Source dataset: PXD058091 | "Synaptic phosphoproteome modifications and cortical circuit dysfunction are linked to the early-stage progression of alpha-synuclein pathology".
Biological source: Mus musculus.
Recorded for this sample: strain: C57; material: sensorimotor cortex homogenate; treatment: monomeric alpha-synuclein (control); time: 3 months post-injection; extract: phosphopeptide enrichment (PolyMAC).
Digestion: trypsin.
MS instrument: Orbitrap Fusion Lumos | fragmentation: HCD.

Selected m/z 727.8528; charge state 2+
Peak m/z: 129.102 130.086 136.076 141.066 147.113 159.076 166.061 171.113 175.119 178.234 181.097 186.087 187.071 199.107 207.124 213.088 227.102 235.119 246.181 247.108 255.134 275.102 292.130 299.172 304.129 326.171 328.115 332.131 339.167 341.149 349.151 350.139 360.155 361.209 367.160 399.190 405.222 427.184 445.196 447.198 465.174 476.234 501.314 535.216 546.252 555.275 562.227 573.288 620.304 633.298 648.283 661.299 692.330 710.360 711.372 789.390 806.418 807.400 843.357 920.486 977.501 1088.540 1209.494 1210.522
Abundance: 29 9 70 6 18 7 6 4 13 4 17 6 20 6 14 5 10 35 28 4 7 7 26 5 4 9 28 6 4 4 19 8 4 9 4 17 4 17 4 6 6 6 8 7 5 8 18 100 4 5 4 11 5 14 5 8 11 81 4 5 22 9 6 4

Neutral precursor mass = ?
With 1.00728 as the proton mass, (m/z − 1.00728) × 2 = 1453.691 Da.

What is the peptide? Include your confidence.
GEYQGIPHPDDVK
Match probability: 0.99
Next best: none close

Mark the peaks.
573.288 y5, 807.400 y7, 136.076 immonium Y, 235.119 internal PH, 129.102 y1-18, 246.181 y2, 328.115 internal PDD, 292.130 internal YQ, 977.501 y9, 187.071 b2, 349.151 internal YQG, 147.113 y1, 562.227 internal PHPDD, 427.184 internal PDDV, 207.124 internal PH-28, 661.299 internal PHPDDV, 1088.540 y10-17, 130.086 y1-17, 361.209 y3, 789.390 y7-18, 350.139 b3, 555.275 y5-18, 159.076 a2, 535.216 b5, 186.087 internal QG, 465.174 internal HPDD, 476.234 y4, 447.198 internal PHPD, 920.486 y8, 692.330 y6-18, 299.172 internal QGI, 213.088 internal PD, 405.222 internal GIPH, 171.113 internal GI

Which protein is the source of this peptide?
Synaptic vesicle glycoprotein 2B (Sv2b, Q8BG39), residues 48 to 60.